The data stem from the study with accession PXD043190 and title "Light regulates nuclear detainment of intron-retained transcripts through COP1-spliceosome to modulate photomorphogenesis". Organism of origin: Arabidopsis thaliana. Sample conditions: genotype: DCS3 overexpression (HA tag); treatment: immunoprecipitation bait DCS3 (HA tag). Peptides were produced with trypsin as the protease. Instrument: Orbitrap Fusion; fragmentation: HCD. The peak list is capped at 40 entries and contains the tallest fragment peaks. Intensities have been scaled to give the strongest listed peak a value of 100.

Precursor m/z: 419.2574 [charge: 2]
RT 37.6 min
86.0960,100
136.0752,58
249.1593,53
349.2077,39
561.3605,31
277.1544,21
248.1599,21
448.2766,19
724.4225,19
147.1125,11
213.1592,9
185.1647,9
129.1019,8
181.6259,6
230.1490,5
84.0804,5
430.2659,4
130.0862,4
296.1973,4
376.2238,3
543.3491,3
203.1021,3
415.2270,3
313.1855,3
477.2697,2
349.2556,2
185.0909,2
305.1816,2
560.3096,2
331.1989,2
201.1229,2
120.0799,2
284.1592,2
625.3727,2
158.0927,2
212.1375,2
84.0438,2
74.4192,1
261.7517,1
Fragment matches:
147.1125,y1
248.1599,y2
349.2077,y3
448.2766,y4
561.3605,y5
724.4225,y6
277.1544,b2
129.1019,y1-H2O
130.0862,y1-NH3
230.1490,y2-H2O
331.1989,y3-H2O
430.2659,y4-H2O
543.3491,y5-H2O
249.1593,a2
185.0909,internal TT-H2O
185.1647,internal IV-CO
201.1229,internal VT
203.1021,internal TT
213.1592,internal IV
376.2238,internal YIV
477.2697,internal YIVT
84.0804,imm. K-NH3
86.0960,imm. L/I
136.0752,imm. Y
Possible peptides:
* IYIVTTK (secure)
PTMs: none
Chemical formula: C40H68N8O11
Theoretical neutral mass: 836.5008 Da
Explained intensity: 92%
Backbone bonds with an ion: 6 of 6
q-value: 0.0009
From protein: Ribosomal RNA small subunit methyltransferase G (At2g45990, A0A178W200)
Position in protein: 155-161
Protein's organism: Arabidopsis thaliana
Precursor neutral mass: 836.500 Da